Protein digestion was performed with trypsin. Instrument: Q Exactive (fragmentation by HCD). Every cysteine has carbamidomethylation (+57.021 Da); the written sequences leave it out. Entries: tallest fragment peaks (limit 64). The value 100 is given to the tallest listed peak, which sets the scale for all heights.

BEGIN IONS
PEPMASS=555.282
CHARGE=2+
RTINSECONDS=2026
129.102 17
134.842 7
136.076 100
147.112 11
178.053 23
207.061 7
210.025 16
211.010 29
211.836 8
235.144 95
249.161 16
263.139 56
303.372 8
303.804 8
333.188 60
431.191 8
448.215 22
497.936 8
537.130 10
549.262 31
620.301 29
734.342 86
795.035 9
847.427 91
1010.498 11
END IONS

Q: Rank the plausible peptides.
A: VYLNATN(deam)GTR
Estimated confidence: 99%
Alternative assignments: nothing close

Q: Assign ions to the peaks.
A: 136.08 = imm(Y), 235.14 = a(2)+, 263.14 = b(2)+, 333.19 = y(3)+, 431.19 = y(4)-NH3+, 448.22 = y(4)+, 549.26 = y(5)+, 620.30 = y(6)+, 734.34 = y(7)+, 847.43 = y(8)+, 1010.50 = y(9)+

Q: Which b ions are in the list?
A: b2.

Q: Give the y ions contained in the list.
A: y3, y4, y5, y6, y7, y8 and y9.